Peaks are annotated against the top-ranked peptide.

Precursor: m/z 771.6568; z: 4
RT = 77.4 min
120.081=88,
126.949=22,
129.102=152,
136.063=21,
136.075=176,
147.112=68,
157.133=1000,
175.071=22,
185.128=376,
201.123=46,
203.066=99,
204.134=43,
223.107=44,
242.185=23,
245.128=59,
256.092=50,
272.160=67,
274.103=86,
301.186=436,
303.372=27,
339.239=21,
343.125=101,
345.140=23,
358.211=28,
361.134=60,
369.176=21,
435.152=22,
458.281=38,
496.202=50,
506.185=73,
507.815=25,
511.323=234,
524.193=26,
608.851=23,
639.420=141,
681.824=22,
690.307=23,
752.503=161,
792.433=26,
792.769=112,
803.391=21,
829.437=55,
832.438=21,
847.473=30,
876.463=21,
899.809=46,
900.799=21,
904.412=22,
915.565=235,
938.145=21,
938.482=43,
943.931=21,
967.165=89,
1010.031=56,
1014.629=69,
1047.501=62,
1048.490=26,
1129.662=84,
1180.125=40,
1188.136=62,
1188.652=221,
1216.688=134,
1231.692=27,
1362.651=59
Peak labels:
| m/z | ion |
|---|---|
| 147.112 | y1 |
| 204.134 | y2 |
| 301.186 | y3 |
| 511.323 | y5 |
| 639.420 | y6 |
| 752.503 | y7 |
| 915.565 | y8 |
| 458.281 | y8++ |
| 1014.629 | y9 |
| 507.815 | y9++ |
| 1129.662 | y10 |
| 1216.688 | y11 |
| 608.851 | y11++ |
| 1010.031 | y17++ |
| 1188.652 | y20++ |
| 792.769 | y20+++ |
| 899.809 | y23+++ |
| 938.145 | y24+++ |
| 967.165 | y25+++ |
| 185.128 | b2 |
| 272.160 | b3 |
| 129.102 | y1-H2O |
| 1180.125 | y20-NH3++ |
| 369.176 | b4-H2O |
| 690.307 | b7-H2O |
| 1047.501 | b10-H2O |
| 157.133 | a2 |
| 175.071 | internal-SD-CO |
| 201.123 | internal-LS |
| 203.066 | internal-SD |
| 242.185 | internal-IK |
| 245.128 | internal-PF |
| 256.092 | internal-SDA-H2O |
| 274.103 | internal-SDA |
| 339.239 | internal-LKP |
| 358.211 | internal-PFI |
| 361.134 | internal-SDAS |
| 120.081 | imm(F) |
| 136.075 | imm(Y) |
| 938.482 | y24+++ 13C |
Candidate: ALSDASYPFIKDIDW[Dioxidation]LSDVYLKPLPGK
Reliability: leaning, 80%
Close rivals: none in contention
Precursor neutral mass: 3082.598 Da

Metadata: Enzyme: trypsin. Fragmentation was done with HCD.